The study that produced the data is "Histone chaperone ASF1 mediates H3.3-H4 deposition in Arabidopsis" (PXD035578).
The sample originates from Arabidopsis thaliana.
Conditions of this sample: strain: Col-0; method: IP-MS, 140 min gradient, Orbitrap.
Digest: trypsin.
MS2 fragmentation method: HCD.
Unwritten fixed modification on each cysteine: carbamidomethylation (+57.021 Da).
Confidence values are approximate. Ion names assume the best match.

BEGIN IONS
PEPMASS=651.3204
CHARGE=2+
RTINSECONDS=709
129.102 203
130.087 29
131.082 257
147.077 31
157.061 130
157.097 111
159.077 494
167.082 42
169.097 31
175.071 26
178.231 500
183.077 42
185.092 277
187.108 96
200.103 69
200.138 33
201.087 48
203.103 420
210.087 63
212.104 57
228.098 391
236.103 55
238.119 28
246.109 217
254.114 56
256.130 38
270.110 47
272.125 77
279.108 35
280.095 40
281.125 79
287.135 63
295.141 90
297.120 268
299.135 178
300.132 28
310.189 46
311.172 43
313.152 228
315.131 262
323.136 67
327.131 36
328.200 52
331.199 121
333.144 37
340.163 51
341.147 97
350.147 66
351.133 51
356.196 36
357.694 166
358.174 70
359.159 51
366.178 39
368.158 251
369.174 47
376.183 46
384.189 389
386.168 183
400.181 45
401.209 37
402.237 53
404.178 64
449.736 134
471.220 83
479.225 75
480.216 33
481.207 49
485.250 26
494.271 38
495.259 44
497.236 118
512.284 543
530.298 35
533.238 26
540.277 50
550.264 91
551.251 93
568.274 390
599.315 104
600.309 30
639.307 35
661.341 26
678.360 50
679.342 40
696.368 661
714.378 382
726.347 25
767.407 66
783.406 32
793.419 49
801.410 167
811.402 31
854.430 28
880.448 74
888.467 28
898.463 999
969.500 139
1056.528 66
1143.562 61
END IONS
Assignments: 203.103 y2 | 331.199 y3 | 402.237 y4 | 530.298 y5 | 714.378 y7 | 357.694 y7++ | 801.410 y8 | 401.209 y8++ | 898.463 y9 | 449.736 y9++ | 969.500 y10 | 485.250 y10++ | 1056.528 y11 | 1143.562 y12 | 159.077 b2 | 246.109 b3 | 333.144 b4 | 404.178 b5 | 185.092 y2-H2O | 512.284 y5-H2O | 599.315 y6-H2O | 696.368 y7-H2O | 783.406 y8-H2O | 880.448 y9-H2O | 228.098 b3-H2O | 315.131 b4-H2O | 386.168 b5-H2O | 131.082 a2 | 376.183 a5 | 147.077 internal SS-CO | 157.061 internal SS-H2O | 169.097 internal AP | 175.071 internal SS | 200.103 internal QA | 200.138 internal AK | 238.119 internal SAP-H2O | 254.114 internal SPS-H2O | 256.130 internal SAP | 272.125 internal SPS | 287.135 internal SQA | 295.141 internal PSQ-H2O | 313.152 internal PSQ | 328.200 internal QAK | 369.174 internal PSPS | 384.189 internal PSQA | 400.181 internal SPSQ | 497.236 internal PSPSQ | 568.274 internal PSPSQA
Sequence: SASSAPSPSQAKPS (prob. 0.99)
Calculated monoisotopic mass: 1300.6259 Da
Precursor mass error: +0.3 ppm
Matched intensity: 69%
Bonds covered: 10 of 13
Precursor neutral mass: 1300.626 Da
Termini: one end was not made by the enzyme
Residues whose order the peaks leave open: S1-A2, P8-S9, P13-S14